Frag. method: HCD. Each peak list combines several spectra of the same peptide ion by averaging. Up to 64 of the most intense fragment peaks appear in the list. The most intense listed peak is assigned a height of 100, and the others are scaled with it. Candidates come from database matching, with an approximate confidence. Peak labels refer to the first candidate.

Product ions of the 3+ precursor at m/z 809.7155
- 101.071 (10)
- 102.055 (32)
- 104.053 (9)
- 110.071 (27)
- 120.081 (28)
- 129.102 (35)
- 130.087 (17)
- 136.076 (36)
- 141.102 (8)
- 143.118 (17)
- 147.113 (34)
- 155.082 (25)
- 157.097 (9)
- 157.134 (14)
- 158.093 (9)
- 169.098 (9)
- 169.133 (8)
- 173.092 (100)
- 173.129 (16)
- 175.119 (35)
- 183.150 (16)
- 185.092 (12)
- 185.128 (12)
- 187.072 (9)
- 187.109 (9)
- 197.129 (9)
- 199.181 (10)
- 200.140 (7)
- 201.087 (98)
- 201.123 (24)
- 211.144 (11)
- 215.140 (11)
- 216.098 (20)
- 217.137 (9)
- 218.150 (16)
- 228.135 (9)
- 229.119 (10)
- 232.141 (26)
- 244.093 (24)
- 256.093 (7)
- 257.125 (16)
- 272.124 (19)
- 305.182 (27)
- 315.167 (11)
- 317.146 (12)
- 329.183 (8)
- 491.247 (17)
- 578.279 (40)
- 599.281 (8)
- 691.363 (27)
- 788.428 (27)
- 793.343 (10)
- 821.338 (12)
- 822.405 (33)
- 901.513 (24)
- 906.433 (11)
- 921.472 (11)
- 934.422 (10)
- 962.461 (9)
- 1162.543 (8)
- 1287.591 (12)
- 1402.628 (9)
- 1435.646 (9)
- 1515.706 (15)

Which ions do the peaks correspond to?
y1	147.113
y2	218.150
y3	305.182
y5	491.247
y6	578.279
y7	691.363
y8	822.405
y9	921.472
y13	1287.591
y14	1402.628
y15	1515.706
b2	201.087
b3	272.124
b15	1435.646
y1-H2O	129.102
y1-NH3	130.087
y2-H2O	200.140
y2-NH3	201.123
a2	173.092
internal-AI-CO	157.134
internal-AI	185.128
internal-GE	187.072
internal-LD	229.119
internal-AGD	244.093
internal-ANA	257.125
immonium E	102.055
immonium M	104.053

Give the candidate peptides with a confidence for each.
  AEAGDVANAILDGTDAVMLSGESAK plus a sodium ion in place of a proton (+21.982 Da), site not determined (prob. 99%)